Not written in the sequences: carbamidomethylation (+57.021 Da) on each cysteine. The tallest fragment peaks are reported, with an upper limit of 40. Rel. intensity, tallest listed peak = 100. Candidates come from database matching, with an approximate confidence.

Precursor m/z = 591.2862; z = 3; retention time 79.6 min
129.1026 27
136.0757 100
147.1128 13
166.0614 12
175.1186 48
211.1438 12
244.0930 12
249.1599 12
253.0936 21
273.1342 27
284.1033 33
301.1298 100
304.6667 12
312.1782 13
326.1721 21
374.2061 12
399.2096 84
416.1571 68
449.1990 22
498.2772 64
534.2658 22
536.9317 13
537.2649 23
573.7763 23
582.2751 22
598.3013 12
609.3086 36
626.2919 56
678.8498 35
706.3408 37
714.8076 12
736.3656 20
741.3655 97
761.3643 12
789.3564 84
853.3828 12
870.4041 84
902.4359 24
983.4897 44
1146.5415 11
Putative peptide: YHDPLYLEDQVSHR
Probability correct: 0.99
Not ruled out: none close
Calculated mass: 1770.8325 Da; Mass error: +2.4 ppm; Matched intensity: 85%; Backbone bonds with an ion: 11 of 13; Protein match: Receptor expression-enhancing protein 4 (REEP4, Q9H6H4); Taxon: Homo sapiens
Annotated peaks:
imm Y 136.0757
y1+ 175.1186
int. PL 211.1438
int. DQ 244.0930
int. HD 253.0936
a2+ 273.1342
b2+ 301.1298
y5-H2O++ 304.6667
y2+ 312.1782
int. DPL 326.1721
int. PLY 374.2061
y3+ 399.2096
b3+ 416.1571
y4+ 498.2772
y13+++ 536.9317
y13+++ isotope 537.2649
y9++ 573.7763
a5+ 598.3013
y5-NH3+ 609.3086
b5+ 626.2919
y11++ 678.8498
y12++ 736.3656
y6+ 741.3655
a6+ 761.3643
b6+ 789.3564
y7-NH3+ 853.3828
y7+ 870.4041
b7+ 902.4359
y8+ 983.4897
y9+ 1146.5415

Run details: Sampled organism(s): Homo sapiens. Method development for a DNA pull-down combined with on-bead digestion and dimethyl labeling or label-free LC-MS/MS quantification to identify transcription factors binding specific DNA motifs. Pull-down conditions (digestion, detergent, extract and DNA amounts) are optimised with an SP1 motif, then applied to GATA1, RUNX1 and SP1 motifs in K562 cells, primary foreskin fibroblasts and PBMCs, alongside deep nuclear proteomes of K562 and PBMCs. Experimental condition: material: peripheral blood mononuclear cell nuclear extract; treatment: none (nuclear proteome); extract: nuclear extract, FASP digest; method: label-free, SAX fractionation; fraction: SAX pH 5. MS2 fragmentation method: HCD.